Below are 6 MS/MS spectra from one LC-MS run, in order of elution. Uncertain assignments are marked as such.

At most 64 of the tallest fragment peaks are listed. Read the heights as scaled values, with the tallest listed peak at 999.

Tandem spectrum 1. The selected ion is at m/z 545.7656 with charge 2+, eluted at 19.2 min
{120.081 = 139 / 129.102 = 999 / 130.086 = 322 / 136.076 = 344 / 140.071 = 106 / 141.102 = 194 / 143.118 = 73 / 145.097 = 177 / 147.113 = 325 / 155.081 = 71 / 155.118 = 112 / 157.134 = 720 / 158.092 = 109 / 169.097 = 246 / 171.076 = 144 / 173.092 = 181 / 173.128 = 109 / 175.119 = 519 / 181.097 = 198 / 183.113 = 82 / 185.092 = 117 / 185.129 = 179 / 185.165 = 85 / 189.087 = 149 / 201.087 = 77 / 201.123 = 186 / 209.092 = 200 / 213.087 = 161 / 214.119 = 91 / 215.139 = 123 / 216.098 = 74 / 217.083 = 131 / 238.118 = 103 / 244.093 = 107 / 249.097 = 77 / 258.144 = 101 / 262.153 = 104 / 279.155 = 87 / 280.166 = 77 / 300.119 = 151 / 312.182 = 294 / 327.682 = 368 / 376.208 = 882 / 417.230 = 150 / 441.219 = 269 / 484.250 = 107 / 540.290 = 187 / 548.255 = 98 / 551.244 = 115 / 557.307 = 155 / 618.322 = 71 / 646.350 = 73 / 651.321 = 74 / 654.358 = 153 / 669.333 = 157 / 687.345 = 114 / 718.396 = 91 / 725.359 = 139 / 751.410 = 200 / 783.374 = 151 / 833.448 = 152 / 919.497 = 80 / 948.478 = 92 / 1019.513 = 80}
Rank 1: (-17.03)-QPVNFVM(+15.99)EK, probability 75%
Peak labels: {"120.081": "Imm-F", "129.102": "y1-H2O", "130.086": "y1-NH3", "147.113": "y1", "181.097": "a2", "209.092": "b2", "258.144": "y2-H2O", "280.166": "a3", "651.321": "b6-NH3", "669.333": "y5", "783.374": "y6"}

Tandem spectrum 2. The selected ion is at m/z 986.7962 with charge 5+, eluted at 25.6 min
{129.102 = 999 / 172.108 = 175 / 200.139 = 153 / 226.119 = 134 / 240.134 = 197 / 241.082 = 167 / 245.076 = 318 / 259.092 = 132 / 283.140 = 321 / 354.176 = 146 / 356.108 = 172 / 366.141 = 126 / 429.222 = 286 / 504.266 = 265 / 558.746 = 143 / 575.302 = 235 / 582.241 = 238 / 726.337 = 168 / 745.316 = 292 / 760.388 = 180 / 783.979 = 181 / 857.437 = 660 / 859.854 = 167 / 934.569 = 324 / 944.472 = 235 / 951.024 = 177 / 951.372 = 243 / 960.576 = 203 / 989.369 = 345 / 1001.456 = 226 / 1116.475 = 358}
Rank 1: not identified

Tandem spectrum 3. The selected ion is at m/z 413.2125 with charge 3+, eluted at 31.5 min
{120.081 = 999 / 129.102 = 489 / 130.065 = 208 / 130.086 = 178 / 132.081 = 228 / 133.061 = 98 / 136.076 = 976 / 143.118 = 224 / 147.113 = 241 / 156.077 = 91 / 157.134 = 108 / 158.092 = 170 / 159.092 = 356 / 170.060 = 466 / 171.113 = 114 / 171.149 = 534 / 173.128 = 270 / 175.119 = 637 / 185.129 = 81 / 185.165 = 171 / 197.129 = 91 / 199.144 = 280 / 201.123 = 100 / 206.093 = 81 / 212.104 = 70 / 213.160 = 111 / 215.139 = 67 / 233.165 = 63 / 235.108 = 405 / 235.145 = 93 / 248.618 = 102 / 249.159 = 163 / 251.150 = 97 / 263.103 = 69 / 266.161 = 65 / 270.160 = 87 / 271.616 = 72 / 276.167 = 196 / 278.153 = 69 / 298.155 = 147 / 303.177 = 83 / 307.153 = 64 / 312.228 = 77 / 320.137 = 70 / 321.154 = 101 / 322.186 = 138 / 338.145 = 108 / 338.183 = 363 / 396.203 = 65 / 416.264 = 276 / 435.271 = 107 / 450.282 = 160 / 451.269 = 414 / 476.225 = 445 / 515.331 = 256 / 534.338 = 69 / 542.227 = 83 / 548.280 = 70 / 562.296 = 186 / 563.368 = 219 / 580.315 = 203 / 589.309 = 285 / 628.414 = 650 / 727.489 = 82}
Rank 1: WKEDVELYR, probability 85%
Modifications: none
Calculated monoisotopic mass: 1236.6139 Da
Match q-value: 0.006
Protein's organism: Mus musculus
Peak labels: {"136.076": "Imm-Y", "158.092": "b2²⁺", "159.092": "Imm-W", "175.119": "y1", "271.616": "b4-NH3²⁺", "298.155": "b2-NH3", "321.154": "y2-NH3", "338.183": "y2", "451.269": "y3", "542.227": "b4-NH3", "562.296": "y4-H2O", "580.315": "y4"}
Apparently also in the isolation window: VVLVLAGR, charge 2, m/z 413.78; its peaks: b2 199.144, y3 303.177, b3 312.228, y4 416.264, y5 515.331, y6 628.414

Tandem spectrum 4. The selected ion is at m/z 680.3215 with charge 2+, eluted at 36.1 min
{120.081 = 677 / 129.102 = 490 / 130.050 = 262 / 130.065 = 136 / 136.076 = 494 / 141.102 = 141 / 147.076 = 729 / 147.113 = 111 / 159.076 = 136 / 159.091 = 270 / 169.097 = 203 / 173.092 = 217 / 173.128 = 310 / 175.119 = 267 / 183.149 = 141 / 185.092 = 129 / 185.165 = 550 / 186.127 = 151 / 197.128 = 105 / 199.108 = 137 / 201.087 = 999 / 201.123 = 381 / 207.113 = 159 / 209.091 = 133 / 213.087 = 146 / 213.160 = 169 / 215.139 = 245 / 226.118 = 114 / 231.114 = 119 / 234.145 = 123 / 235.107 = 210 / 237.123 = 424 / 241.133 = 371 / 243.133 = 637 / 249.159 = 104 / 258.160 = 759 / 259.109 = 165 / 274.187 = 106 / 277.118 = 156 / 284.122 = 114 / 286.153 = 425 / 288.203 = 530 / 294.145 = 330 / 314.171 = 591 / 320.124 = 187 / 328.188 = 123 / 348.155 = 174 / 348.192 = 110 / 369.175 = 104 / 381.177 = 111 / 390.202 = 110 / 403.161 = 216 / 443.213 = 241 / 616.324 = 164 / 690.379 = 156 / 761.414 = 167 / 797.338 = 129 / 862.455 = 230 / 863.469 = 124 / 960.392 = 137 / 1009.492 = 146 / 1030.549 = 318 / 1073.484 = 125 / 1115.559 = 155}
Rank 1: none found

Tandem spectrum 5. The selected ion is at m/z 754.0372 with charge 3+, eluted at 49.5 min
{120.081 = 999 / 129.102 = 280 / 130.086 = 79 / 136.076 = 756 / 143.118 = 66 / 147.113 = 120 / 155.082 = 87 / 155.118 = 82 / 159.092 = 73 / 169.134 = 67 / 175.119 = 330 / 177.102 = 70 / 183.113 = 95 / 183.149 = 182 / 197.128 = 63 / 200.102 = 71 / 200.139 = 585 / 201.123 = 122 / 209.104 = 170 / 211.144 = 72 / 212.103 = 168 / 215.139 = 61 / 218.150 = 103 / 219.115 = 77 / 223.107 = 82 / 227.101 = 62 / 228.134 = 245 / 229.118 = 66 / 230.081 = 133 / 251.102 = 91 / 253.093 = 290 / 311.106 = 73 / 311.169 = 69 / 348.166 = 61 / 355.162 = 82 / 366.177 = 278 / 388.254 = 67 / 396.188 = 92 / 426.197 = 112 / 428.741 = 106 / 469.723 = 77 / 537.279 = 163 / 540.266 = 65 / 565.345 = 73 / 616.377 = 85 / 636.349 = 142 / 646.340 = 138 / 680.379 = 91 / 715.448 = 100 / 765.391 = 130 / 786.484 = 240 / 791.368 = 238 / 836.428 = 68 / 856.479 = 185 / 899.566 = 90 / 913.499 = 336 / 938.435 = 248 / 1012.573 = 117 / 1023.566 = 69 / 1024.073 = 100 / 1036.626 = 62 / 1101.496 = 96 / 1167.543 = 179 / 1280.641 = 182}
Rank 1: unidentified

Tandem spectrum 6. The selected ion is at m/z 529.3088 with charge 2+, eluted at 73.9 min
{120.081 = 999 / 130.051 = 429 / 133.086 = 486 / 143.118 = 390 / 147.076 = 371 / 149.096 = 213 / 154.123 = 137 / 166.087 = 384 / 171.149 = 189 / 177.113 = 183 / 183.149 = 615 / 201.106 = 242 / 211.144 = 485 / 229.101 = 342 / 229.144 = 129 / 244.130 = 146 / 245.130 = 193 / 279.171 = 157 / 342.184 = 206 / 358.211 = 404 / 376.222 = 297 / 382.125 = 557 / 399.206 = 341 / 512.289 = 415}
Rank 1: not identified

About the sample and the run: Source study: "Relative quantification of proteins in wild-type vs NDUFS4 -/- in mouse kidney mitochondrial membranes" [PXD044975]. Taxonomy: Mus musculus. Sample details: material: kidney mitochondrial membranes; genotype: wild type; health: healthy; time: age 4-5 weeks. Proteolysis was carried out with trypsin. MS instrument: Q Exactive HF | fragmentation: HCD.